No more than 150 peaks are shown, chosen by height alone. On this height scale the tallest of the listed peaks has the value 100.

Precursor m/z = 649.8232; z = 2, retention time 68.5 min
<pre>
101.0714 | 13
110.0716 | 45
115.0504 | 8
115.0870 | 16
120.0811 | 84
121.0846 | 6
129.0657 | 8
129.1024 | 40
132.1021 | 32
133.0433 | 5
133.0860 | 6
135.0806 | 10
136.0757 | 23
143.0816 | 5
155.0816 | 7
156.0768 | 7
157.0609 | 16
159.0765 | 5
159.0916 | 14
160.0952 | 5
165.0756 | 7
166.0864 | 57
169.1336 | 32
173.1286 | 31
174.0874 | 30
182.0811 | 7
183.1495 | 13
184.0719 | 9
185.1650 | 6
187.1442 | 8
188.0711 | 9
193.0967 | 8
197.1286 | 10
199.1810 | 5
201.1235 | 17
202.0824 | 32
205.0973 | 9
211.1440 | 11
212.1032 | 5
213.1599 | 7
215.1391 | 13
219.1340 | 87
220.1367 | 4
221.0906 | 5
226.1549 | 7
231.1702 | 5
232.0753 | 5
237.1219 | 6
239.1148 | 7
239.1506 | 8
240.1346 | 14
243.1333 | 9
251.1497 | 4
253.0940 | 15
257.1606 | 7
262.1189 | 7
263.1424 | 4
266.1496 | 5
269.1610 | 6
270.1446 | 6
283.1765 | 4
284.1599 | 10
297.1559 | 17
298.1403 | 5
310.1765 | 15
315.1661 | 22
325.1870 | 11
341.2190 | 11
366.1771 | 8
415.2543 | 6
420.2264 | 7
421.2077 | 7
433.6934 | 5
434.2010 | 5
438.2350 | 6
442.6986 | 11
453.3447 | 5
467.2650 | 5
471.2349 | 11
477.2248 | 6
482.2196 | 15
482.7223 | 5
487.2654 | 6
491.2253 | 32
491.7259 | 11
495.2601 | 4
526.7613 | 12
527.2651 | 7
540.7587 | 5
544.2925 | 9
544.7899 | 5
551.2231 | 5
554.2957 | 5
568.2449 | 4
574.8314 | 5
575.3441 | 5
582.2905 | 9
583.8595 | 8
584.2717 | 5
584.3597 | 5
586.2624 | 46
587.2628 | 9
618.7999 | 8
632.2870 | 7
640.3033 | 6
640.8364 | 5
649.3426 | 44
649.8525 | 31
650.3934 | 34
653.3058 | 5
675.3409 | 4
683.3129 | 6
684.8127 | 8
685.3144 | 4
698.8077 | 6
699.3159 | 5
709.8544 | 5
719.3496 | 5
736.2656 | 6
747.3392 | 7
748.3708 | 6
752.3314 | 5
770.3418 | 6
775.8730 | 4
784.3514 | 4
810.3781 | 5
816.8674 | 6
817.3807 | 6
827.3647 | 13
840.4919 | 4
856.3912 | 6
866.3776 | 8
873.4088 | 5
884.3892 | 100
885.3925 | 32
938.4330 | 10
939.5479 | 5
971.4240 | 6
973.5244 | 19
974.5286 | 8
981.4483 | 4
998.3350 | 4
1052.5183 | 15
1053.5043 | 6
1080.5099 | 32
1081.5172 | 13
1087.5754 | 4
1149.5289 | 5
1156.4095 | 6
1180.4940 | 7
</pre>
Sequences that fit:
1. GYIHDPSGGPVSL	secure
Modified residues: none; Elemental formula: C58H87N15O19; Monoisotopic mass: 1297.6303 Da; Precursor error: +1.2 ppm; Bonds covered: 10 of 12; Protein: Sarcosine dehydrogenase, mitochondrial (SARDH, Q9UL12); Position in protein: 868-880; Order taken from the database: G1-Y2, I3-H4
Assigned peaks: 132.1021 = y1 | 219.1340 = y2 | 415.2543 = y4 | 221.0906 = b2 | 471.2349 = b4 | 586.2624 = b5 | 683.3129 = b6 | 770.3418 = b7 | 827.3647 = b8 | 884.3892 = b9 | 442.6986 = b9++ | 981.4483 = b10 | 491.2253 = b10++ | 1080.5099 = b11 | 540.7587 = b11++ | 584.2717 = b12++ | 201.1235 = y2-H2O | 752.3314 = b7-H2O | 866.3776 = b9-H2O | 433.6934 = b9-H2O++ | 482.2196 = b10-H2O++ | 1149.5289 = b12-H2O | 193.0967 = a2 | 856.3912 = a9 | 1052.5183 = a11 | 184.0719 = int SGG-H2O | 202.0824 = int SGG | 212.1032 = int GGP | 266.1496 = int PVS-H2O | 284.1599 = int PVS | 366.1771 = int IHD | 110.0716 = imm. H | 136.0757 = imm. Y | 220.1367 = y2 13C | 482.7223 = b10-H2O++ 13C | 491.7259 = b10++ 13C | 587.2628 = b5 13C | 885.3925 = b9 13C | 1081.5172 = b11 13C

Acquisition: Sample species: Homo sapiens. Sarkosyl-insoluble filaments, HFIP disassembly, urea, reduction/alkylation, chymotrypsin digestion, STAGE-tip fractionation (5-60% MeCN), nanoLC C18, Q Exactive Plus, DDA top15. Sample details: material: prefrontal cortex, sarkosyl-insoluble filament extract; clinical group: FTLD-TDP type C; extract: sarkosyl-insoluble, chymotrypsin digest; fraction: 3. Proteolysis was carried out with chymotrypsin. Acquired on Q Exactive Plus with HCD.